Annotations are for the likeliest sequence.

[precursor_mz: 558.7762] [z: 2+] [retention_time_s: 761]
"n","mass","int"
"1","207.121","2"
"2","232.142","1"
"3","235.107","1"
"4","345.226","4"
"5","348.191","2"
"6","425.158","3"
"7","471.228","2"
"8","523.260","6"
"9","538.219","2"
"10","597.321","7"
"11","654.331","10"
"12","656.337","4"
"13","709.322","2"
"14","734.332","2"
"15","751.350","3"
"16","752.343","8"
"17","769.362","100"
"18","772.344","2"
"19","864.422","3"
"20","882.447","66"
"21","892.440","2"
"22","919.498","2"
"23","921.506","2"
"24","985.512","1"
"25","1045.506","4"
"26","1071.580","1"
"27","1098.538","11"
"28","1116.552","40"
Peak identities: 232.142: y2 +GR; 345.226: y3 +L; 597.321: y5 +HD; 654.331: y6 +G; 769.362: y7 +N(deam); 882.447: y8 +I; 1045.506: y9 +Y; 523.260: y9++; 235.107: b2 +AY; 348.191: b3 +I; 751.350: y7-H2O; 752.343: y7-NH3; 864.422: y8-H2O; 1116.552: precursor
Putative peptide: AYIN(deam)GHDLGR (prob. 99%)
Modified residues: deamidation on N4
Molecular formula: C48H73N15O16
Calculated monoisotopic mass: 1115.5360 Da
Precursor mass error: +1.7 ppm
Explained intensity: 88%
Bond coverage: 7 of 9
Order not fixed by the main ion series: H6-D7, G9-R10

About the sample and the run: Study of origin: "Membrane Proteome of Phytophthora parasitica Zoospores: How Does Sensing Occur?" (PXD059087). Biological source: Phytophthora nicotianae. Cleavage enzyme: trypsin. Acquisition was done on timsTOF Pro.